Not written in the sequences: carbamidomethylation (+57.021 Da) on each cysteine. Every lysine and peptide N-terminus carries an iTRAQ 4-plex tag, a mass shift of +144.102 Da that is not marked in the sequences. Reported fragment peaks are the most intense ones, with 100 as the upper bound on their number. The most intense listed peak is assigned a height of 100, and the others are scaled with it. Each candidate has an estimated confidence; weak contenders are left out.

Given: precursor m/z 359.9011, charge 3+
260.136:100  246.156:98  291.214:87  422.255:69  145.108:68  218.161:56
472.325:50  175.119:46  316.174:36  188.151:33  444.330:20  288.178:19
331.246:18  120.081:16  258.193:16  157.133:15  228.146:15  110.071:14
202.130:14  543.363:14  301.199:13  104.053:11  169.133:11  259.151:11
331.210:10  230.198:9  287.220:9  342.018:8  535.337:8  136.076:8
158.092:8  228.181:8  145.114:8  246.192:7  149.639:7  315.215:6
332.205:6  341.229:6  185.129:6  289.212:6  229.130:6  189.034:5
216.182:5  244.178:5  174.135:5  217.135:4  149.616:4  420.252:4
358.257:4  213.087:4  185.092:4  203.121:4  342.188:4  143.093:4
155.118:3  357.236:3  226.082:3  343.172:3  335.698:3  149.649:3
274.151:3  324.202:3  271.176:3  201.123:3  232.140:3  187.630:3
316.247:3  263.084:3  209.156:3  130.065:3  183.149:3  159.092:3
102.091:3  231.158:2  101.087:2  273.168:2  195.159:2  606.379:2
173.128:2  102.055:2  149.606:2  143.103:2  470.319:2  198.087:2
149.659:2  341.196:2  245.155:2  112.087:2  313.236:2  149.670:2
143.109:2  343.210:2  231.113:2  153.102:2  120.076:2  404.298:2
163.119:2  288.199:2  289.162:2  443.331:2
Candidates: {"TILALMK": 0.95}
Modified residues: only the fixed ones; Theoretical neutral mass: 1076.6871 Da; Mass error: -5.2 ppm; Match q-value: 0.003; Source protein: Annexin A11 (Anxa11, P97384); Position in protein: 263-269; Taxon: Mus musculus; Observed mass: 1076.681 Da
Identified fragments: 104.053 M immonium | 145.108 tag ion | 203.121 y2-NH3^2+ | 218.161 a1 | 246.156 b1 | 291.214 y1 | 331.246 a2 | 341.229 b2-H2O | 422.255 y2 | 444.330 a3 | 472.325 b3 | 535.337 y3 | 543.363 b4 | 606.379 y4

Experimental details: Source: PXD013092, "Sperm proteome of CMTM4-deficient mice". The sample under study is from Mus musculus. Sample details: material: sperm; itraq mix: Cmtm4 knockout and wild type. Digestion: trypsin. Mass spectrometer used: Q Exactive.